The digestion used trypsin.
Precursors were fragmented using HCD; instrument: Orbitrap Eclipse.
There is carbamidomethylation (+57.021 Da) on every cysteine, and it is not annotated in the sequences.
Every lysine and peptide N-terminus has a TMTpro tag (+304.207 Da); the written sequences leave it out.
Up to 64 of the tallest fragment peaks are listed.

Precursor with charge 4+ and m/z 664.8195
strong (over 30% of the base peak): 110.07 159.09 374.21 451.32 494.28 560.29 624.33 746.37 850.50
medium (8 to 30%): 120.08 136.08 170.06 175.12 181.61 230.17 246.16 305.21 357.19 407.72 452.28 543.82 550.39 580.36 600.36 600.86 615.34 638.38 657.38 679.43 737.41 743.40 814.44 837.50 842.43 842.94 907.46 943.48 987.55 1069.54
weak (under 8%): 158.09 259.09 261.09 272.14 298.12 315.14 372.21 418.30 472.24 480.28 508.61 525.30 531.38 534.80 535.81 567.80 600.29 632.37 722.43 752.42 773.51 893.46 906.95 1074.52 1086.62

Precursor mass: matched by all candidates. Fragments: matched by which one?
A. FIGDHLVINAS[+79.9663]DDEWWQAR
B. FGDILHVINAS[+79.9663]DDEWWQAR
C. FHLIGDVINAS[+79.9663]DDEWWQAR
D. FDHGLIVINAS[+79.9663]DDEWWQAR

B
Matching the b and y ions to the spectrum gives 13 for A, 15 for B, 12 for C and 12 for D.

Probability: 0.99
Assignments: {"y1": 175.12, "y2": 246.16, "y3": 374.21, "y4": 560.29, "y5": 746.37, "b1": 452.28, "b3": 624.33, "b4": 737.41, "b5": 850.50, "b6": 987.55, "b6^2": 494.28, "b7": 1086.62, "b7^2": 543.82, "b8^2": 600.36, "b9^2": 657.38, "y1-NH3": 158.09, "y3-NH3": 357.19, "y4-NH3^2": 272.14, "b13-H3PO4^2": 842.43, "b14-H3PO4^2": 906.95, "int. WQ": 315.14, "immonium H": 110.07, "immonium F": 120.08, "immonium W": 159.09, "intact tag": 305.21, "b8^2 M+1": 600.86, "b13-H3PO4^2 M+1": 842.94, "b14-H3PO4^2 M+1": 907.46}